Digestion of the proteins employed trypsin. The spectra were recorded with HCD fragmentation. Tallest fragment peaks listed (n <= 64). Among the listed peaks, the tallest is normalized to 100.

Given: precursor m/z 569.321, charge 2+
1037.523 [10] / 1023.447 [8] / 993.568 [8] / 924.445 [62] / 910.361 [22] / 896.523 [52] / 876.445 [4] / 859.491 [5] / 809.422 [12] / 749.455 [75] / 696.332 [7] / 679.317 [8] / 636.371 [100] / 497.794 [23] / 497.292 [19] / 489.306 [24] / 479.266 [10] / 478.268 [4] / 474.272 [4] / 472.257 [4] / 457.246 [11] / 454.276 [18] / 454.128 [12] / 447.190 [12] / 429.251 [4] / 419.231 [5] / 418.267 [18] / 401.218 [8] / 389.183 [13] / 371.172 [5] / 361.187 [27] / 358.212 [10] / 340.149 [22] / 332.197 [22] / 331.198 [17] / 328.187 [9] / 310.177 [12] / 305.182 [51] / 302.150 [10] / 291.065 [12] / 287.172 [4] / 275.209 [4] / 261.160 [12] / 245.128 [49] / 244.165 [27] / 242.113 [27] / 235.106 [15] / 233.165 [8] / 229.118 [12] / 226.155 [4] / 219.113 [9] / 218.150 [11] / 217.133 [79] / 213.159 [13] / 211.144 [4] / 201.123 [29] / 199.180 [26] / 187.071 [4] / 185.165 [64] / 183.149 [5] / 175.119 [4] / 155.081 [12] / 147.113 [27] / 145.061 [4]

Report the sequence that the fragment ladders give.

Taking the precursor at m/z 569.321 with its charge of 2+, we get a neutral mass of 1136.627 Da.

The y ions, taken from the C-terminus, build up from water plus a proton (19.018):
y1 147.113: +128.095 = K
y2 218.150: +71.037 = A
y3 305.182: +87.032 = S
y4 418.267: +113.085 = L/I
y5 489.306: +71.039 = A
y6 636.371: +147.065 = F
y7 749.455: +113.084 = L/I
y8 896.523: +147.068 = F
y9 993.568: +97.045 = P
What is left from the last y ion to MH+: 144.07 = a gap that fits G + S (order open)

Series: b; read from: N-terminus; start: a proton (1.007):
b2 145.061: +144.054 = a gap that fits G + S (order open)
b3 242.113: +97.052 = P
b4 389.183: +147.070 = F

Sequence with mass gaps: {144.054}PFLFALSAK. Read L as L or I.

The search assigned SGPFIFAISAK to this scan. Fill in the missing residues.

144.054 Da is SG, whose residues add up to 144.053.
Calculated mass 1136.623 Da; observed 1136.627 Da.

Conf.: 99%
What each peak is:
* 145.061 = b2
* 147.113 = y1
* 201.123 = y2-17
* 218.150 = y2
* 242.113 = b3
* 287.172 = y3-18
* 302.150 = internal GPF
* 305.182 = y3
* 310.177 = y6-17^2+
* 332.197 = internal IFA
* 358.212 = internal PFI
* 361.187 = a4
* 371.172 = b4-18
* 389.183 = b4
* 418.267 = y4
* 419.231 = internal FAIS
* 479.266 = internal FIFA
* 489.306 = y5
* 497.292 = y9^2+
* 497.794 = y9^2+ isotope
* 636.371 = y6
* 749.455 = y7
* 896.523 = y8
* 993.568 = y9